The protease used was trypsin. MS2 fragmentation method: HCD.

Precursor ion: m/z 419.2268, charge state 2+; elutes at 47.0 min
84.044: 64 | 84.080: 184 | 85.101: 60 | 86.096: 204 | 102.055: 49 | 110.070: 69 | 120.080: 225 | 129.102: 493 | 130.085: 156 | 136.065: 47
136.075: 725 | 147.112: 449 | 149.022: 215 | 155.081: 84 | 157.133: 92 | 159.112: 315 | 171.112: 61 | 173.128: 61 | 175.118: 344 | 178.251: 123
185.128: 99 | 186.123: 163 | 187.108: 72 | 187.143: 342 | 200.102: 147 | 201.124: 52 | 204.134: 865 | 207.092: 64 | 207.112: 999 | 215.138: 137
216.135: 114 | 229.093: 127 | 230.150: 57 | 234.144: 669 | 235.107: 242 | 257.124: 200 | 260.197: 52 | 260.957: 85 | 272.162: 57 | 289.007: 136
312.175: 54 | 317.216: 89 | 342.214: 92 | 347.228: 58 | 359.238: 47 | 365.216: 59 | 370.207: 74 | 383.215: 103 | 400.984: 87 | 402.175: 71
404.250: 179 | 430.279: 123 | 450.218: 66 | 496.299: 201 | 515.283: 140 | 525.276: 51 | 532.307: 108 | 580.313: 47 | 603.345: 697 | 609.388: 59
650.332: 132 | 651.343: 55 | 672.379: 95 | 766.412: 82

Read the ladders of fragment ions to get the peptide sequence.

The neutral mass calculated from the precursor m/z 419.2268 and charge 2+ is 836.439 Da.

y series, reading in from the C-terminus, initial value water plus a proton (19.018):
y1 147.112: +128.094 = K
y2 234.144: +87.032 = S
y3 347.228: +113.084 = L/I
y4 404.250: +57.022 = G
y5 532.307: +128.057 = Q
y6 603.345: +71.038 = A
y7 766.412: +163.067 = Y
Mass difference, last y ion to MH+: 71.03 = A

The peptide in the match is AYAQGISK, at 836.439 Da by calculation. Note that the steps do not separate L from I.

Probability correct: 0.99
Explained peaks:
Q-NH3 immonium: 84.04
K-NH3 immonium: 84.08
L/I immonium: 86.10
y1-H2O: 129.10
y1-NH3: 130.09
Y immonium: 136.08
y1: 147.11
internal GI: 171.11
internal IS-CO: 173.13
internal AQ: 200.10
internal IS: 201.12
a2: 207.11
y2-H2O: 216.14
y2: 234.14
b2: 235.11
internal AQG: 257.12
y3: 347.23
internal AQGI: 370.21
y4: 404.25
y5-NH3: 515.28
y5: 532.31
y6: 603.35
y7: 766.41